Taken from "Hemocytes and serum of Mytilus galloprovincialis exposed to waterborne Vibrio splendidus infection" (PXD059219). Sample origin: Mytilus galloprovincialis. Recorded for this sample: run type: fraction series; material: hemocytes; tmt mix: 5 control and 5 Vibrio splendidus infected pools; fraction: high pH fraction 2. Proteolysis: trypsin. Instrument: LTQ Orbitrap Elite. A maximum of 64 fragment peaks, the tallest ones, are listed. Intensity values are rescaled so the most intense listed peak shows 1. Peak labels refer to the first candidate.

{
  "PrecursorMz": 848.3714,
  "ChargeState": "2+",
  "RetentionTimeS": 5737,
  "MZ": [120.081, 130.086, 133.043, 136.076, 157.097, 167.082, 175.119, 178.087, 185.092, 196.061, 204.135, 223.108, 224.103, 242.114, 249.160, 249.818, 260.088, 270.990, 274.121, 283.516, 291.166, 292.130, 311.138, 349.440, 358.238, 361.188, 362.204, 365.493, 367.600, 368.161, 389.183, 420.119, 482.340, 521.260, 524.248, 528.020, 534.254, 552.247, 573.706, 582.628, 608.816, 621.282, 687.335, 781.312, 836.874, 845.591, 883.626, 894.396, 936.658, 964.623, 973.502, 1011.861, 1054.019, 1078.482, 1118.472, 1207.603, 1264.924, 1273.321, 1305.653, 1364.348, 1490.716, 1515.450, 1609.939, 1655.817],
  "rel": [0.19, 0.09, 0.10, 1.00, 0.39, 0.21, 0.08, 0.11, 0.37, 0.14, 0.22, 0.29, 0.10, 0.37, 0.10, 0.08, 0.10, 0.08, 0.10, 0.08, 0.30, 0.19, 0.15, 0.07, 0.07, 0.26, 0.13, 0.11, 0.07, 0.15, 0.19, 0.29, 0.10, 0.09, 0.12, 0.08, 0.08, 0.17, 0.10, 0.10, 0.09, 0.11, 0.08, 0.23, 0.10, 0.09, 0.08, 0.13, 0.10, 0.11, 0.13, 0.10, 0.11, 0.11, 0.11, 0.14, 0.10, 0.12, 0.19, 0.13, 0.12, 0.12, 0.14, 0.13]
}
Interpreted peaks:
* 136.08 = imm Y
* 242.11 = internal PSG
* 291.17 = y3
* 420.12 = internal C(+57.02)SGD
* 223.11 = a2
* 781.31 = y8
* 204.14 = y2
* 389.18 = internal PSGF
* 120.08 = imm F
* 292.13 = internal SGF
* 552.25 = internal PSGFY
* 368.16 = internal GFY
* 362.20 = y4
* 894.40 = y9
* 621.28 = y7
* 224.10 = internal PSG-H2O
* 133.04 = imm C(cam)
* 260.09 = internal SGD
* 130.09 = y1-NH3
* 534.25 = y6
Suggested sequence: YSPSGFYIC(+57.02)SGDASGK (strong, 90%)
Modifications: carbamidomethylation on C9; Elemental formula: C74H106N18O26S; Calculated mass: 1694.7246 Da; Precursor error: +2.1 ppm; Bonds covered: 7 of 15; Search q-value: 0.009; Source protein: Actin-interacting protein 1 (MGAL_10B076930, A0A8B6HDB4); Residues: 67-82; Neutral mass: 1694.728 Da